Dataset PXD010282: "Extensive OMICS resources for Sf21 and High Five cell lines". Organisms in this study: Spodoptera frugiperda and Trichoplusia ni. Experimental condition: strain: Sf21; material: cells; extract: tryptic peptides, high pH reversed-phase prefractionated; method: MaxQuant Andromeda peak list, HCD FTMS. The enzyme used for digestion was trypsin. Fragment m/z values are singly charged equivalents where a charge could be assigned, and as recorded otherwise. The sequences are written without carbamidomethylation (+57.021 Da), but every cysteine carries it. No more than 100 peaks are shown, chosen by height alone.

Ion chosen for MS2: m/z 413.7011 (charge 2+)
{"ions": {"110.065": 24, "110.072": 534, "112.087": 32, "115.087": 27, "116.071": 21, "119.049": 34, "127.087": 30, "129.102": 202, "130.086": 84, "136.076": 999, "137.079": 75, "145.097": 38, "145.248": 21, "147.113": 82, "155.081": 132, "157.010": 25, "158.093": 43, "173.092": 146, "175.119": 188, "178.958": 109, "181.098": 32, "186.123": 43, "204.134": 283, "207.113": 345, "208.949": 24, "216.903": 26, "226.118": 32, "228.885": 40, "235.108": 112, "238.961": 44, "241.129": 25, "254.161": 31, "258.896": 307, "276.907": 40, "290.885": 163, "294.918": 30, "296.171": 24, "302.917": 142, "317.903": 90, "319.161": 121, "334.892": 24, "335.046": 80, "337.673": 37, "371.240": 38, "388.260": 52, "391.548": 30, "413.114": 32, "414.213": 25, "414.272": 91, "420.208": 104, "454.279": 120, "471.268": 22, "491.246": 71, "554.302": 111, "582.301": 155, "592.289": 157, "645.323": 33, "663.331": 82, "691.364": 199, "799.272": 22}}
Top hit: YATATDGK
Confidence: very high
Mass error: +1.0 ppm
Bond coverage: 7 of 7
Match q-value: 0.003
Precursor neutral mass: 825.388 Da
Residues whose order the peaks leave open: none
Marked peaks:
immonium Y	136.076
a2	207.113
y2	204.134
y1-H2O	129.102
y6	592.289
int(AT)	173.092
int(AT-H2O)	155.081
y3	319.161
b2	235.108
y4	420.208
y1-NH3	130.086
y1	147.113
y7	663.331
immonium Y iso1	137.079
y5	491.246
y2-H2O	186.123
int(AT-CO)	145.097
y7-H2O	645.323